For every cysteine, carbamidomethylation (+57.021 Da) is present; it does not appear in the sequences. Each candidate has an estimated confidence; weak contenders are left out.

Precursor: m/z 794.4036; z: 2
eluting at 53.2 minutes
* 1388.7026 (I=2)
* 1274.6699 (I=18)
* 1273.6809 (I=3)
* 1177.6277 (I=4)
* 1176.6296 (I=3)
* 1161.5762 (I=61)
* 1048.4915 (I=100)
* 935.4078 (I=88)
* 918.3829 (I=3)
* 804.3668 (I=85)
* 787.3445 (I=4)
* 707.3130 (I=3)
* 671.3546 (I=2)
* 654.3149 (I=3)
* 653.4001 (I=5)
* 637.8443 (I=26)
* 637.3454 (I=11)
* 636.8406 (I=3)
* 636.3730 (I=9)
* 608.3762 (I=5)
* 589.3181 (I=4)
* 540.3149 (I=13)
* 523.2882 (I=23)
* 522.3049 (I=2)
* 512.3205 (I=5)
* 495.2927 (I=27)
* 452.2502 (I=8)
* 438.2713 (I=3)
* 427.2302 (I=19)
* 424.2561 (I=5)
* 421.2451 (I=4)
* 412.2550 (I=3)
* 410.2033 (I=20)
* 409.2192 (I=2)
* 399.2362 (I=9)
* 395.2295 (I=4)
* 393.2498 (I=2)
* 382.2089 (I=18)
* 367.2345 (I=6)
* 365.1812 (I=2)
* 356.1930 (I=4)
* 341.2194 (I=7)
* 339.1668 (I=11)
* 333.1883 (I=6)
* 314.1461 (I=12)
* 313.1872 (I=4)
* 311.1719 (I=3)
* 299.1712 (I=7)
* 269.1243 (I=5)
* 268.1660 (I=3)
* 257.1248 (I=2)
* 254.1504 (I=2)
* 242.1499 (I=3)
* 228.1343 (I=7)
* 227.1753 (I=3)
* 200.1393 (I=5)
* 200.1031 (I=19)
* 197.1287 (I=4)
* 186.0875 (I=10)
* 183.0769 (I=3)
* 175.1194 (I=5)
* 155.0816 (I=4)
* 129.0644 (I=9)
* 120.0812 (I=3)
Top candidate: GAANLLIMPNMESAR
Confidence in the match: secure
Other possibilities: none
Elemental formula: C66H114N20O21S2
Calculated mass: 1586.7909 Da
Precursor error: +1.1 ppm
Matched intensity: 75%
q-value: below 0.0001
Fragment matches: 1048.4915 y9, 935.4078 y8, 804.3668 y7, 1161.5762 y10, 523.2882 b6-NH3, 410.2033 b5-NH3, 427.2302 b5, 200.1031 b3, 1274.6699 y11, 540.3149 b6, 314.1461 b4, 186.0875 int. AN, 399.2362 a5, 636.3730 b7-NH3, 129.0644 b2, 299.1712 int. ANL, 228.1343 int. NL, 341.2194 int. NLL, 333.1883 y3, 512.3205 a6, 175.1194 y1, 200.1393 int. NL-CO, 653.4001 b7, 787.3445 y7-NH3, 707.3130 y6, 227.1753 int. LL, 918.3829 y8-NH3, 412.2550 int. ANLL, 257.1248 int. AAN, 409.2192 b5-H2O, 1388.7026 y12, 522.3049 b6-H2O

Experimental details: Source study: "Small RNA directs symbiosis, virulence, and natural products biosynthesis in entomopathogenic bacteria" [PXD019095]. The sample was taken from Photorhabdus laumondii. Proteins were proteolysed with trypsin. Recorded on Q Exactive.